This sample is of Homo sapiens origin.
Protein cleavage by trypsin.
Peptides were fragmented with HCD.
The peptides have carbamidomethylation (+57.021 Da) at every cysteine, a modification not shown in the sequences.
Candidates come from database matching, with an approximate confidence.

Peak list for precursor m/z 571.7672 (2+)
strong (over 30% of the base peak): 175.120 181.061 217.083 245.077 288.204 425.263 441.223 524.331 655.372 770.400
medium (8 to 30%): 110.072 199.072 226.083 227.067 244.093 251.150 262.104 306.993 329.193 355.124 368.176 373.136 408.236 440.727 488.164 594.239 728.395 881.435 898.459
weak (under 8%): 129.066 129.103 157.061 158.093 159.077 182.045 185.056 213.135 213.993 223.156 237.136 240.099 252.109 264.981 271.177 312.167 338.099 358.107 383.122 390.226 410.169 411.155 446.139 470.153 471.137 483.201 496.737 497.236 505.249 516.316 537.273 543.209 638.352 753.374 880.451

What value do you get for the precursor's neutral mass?
By the relation M = (m/z − 1.00728) × 2, M is 1141.520 Da.

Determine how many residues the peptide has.
9 residues in total.

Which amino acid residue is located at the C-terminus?
Residue: arginine (R).

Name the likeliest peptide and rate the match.
DEQDMVHIR - 99%

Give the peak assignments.
y1	175.120
y2	288.204
y3	425.263
y4	524.331
y5	655.372
y6	770.400
y7	898.459
b2	245.077
b3	373.136
b4	488.164
y1-NH3	158.093
y2-NH3	271.177
y3-NH3	408.236
y5-NH3	638.352
y6-NH3	753.374
y7-H2O	880.451
y7-NH3	881.435
y7-H2O++	440.727
y7-NH3++	441.223
y8-H2O++	505.249
b2-H2O	227.067
b3-H2O	355.124
b4-H2O	470.153
b4-NH3	471.137
a2	217.083
int HI-CO	223.156
int VH	237.136
int QD	244.093
int HI	251.150
int MVH	368.176
int DMVH	483.201
Imm-H	110.072

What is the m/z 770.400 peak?
m/z 770.400 = y6; the last 6 residues (DMVHIR), charge 1+.

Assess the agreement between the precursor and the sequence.
Error +1.1 ppm vs. calculated m/z 571.7666.

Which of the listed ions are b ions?
b2, b3 and b4.

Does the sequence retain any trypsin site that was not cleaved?
Missed sites: 0.